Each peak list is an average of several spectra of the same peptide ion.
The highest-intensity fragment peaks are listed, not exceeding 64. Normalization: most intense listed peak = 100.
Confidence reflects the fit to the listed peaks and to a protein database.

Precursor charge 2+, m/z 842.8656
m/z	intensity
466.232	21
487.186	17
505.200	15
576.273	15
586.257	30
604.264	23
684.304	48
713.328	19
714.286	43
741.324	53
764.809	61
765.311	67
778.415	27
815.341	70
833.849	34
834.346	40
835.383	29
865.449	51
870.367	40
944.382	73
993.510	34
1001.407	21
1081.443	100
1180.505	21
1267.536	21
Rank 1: GVTC[+57.0215]SVHEMSMYQR
Chance of being right: 99%
Modified residues: carbamidomethylation on C4
Elemental formula: C68H109N21O23S3
Theoretical neutral mass: 1683.7167 Da
Matched intensity: 86%
Bonds covered: 9 of 13
Residues whose order the peaks leave open: G1-V2, S10-M11, Y12-R14
Marked peaks:
466.232	21	y3
487.186	17	b5-H2O
505.200	15	b5
576.273	15	a6
586.257	30	b6-H2O
604.264	23	b6
684.304	48	y5
713.328	19	a7
714.286	43	y11^2
741.324	53	b7
764.809	61	y12^2
765.311	67	y12^2 M+1
778.415	27	none
815.341	70	y6
833.849	34	parent-H2O^2
834.346	40	parent-NH3^2
835.383	29	none
865.449	51	none
870.367	40	b8
944.382	73	y7
993.510	34	none
1001.407	21	b9
1081.443	100	y8
1180.505	21	y9
1267.536	21	y10

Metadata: Organism: Zea mays. The experiment used CID for fragmentation.